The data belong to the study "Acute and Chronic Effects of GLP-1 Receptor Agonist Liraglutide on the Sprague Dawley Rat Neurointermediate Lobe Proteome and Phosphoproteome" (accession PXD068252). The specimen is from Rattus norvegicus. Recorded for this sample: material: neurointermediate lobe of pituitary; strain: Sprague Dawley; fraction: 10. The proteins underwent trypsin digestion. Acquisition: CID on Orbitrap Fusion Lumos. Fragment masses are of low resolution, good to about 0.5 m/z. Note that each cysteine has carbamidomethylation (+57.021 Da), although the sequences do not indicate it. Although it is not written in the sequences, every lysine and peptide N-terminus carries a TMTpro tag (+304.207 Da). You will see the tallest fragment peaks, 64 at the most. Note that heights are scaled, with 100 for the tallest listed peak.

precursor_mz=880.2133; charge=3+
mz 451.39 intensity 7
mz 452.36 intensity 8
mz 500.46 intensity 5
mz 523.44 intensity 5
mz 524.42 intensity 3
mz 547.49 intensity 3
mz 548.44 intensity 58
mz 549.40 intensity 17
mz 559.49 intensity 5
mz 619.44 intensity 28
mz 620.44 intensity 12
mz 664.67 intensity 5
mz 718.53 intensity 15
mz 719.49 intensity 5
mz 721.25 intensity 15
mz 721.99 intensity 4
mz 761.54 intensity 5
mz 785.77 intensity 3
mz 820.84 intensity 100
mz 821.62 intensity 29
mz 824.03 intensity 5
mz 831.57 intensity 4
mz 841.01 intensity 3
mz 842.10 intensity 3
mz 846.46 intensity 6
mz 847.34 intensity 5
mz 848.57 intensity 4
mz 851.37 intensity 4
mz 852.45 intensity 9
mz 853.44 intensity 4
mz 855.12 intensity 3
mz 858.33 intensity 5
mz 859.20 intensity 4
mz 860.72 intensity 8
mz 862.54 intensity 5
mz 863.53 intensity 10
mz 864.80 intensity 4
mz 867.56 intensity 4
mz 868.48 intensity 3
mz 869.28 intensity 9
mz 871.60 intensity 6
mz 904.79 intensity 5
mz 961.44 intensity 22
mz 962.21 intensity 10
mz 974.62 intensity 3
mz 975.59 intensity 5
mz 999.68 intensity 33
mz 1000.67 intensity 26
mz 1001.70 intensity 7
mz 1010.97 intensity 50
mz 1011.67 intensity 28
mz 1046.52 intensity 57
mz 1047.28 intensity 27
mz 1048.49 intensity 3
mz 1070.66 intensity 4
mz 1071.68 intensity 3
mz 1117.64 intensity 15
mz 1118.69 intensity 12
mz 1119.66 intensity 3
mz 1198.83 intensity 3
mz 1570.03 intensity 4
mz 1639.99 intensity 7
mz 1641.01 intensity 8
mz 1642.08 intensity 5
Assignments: y1 = 451.39, y2 = 548.44, y2 iso1 = 549.40, y3 = 619.44, y3 iso1 = 620.44, b10^2+ = 664.67, y4 = 718.53, y4 iso1 = 719.49, b11^2+ = 721.25, y12^2+ = 761.54, b13^2+ = 820.84, y5 = 831.57, b14^2+ = 869.28, b15^2+ = 904.79, b16^2+ = 961.44, y7 = 999.68, y7 iso1 = 1000.67, b17^2+ = 1010.97, b18^2+ or b7 = 1046.52, y8 = 1070.66, y8 iso1 = 1071.68, b8 = 1117.64, b8 iso1 = 1118.69, y9 = 1198.83, b13 = 1639.99, b13 iso1 = 1641.01
What it could be:
1. LVDPAFVAPLLQAPALVAPK: 0.99
PTMs: only the fixed ones
Molecular formula: C114[13C]14H210N24[15N]4O30
Calculated mass: 2637.6119 Da
Error: +2.3 ppm
Explained intensity: 67%
Backbone bonds with an ion: 11 of 19
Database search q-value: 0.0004